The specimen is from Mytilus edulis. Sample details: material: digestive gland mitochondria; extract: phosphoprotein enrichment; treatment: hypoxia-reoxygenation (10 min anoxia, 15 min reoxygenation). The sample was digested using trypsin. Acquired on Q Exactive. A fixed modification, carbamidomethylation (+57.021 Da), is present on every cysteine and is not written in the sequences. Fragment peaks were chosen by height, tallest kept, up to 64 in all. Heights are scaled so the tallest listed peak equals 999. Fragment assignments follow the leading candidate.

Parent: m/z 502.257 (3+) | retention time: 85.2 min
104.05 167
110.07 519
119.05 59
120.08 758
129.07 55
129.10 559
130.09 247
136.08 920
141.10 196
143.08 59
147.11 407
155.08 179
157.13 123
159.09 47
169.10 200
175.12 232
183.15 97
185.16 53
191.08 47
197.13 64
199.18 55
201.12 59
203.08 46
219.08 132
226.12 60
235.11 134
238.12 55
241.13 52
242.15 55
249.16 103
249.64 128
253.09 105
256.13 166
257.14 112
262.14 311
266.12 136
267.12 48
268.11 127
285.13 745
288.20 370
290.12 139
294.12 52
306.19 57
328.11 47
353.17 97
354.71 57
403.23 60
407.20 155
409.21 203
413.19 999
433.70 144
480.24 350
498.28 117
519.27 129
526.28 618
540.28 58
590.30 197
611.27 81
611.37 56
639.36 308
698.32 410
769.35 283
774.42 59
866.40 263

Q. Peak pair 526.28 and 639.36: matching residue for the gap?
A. Taking the difference yields 113.08, in agreement with leucine or isoleucine (L/I), residue mass 113.08.

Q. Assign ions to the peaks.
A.
y1	147.11
y2	262.14
y3	409.21
y4	480.24
y6	698.32
y7	769.35
y8	866.40
y8 2+	433.70
b2	285.13
b3	413.19
b4	526.28
b5	639.36
y1-H2O	129.10
y1-NH3	130.09
b2-H2O	267.12
a2	257.14
a4	498.28
a5	611.37
int. PA-CO	141.10
int. PA	169.10
int. SM-CO	191.08
int. MA	203.08
int. SM	219.08
int. PAS-H2O	238.12
int. QL	242.15
int. PAS	256.13
int. HQ	266.12
int. ASM	290.12
immonium M	104.05
immonium H	110.07
immonium F	120.08

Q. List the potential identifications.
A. FHQLLPASMAFDK
Confidence: confident

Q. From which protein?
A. Ubiquitin-like modifier-activating enzyme ATG7 (MEDL_31992, A0A8S3S9Q4), residues 448 to 460; number of other genes with the same peptide: 1.

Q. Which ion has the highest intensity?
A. The peak at m/z 413.19 is assigned to b3, which represents the first 3 residues (FHQ), charge 1+.

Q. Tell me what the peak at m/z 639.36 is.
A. That's b5 at m/z 639.36, in other words the first 5 residues (FHQLL), charge 1+.